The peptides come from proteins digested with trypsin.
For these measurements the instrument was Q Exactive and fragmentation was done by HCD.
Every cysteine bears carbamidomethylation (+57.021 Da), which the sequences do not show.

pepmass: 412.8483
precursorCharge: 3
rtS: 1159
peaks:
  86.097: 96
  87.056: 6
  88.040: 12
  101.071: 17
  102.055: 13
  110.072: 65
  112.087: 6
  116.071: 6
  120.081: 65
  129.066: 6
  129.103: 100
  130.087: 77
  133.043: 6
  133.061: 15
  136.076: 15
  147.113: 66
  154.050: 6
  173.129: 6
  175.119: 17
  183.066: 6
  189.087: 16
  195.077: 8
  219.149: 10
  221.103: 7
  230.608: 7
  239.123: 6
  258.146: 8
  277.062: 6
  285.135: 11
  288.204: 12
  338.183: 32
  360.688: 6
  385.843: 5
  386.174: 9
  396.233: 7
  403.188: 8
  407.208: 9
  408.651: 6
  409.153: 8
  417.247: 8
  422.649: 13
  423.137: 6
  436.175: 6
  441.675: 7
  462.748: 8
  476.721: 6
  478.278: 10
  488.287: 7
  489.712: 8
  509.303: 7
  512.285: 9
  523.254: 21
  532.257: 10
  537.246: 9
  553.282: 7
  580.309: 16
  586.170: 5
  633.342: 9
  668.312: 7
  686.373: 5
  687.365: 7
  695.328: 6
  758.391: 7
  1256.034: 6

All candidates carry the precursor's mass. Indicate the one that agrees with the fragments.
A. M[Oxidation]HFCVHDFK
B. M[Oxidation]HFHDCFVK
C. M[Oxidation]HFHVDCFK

Option B, M[Oxidation]HFHDCFVK. How many b and y ions does each candidate match? 3 for A, 6 for B and 4 for C.

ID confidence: 99%
Assignments: 88.040 = imm(D); 110.072 = imm(H); 120.081 = imm(F); 129.103 = y(1)-H2O; 130.087 = y(1)-NH3; 133.043 = imm(C(cam)); 147.113 = y(1); 221.103 = b(2)-CH4SO; 403.188 = y(6)^2; 422.649 = b(6)^2; 423.137 = internal DCF; 476.721 = y(7)^2; 553.282 = y(4); 668.312 = y(5)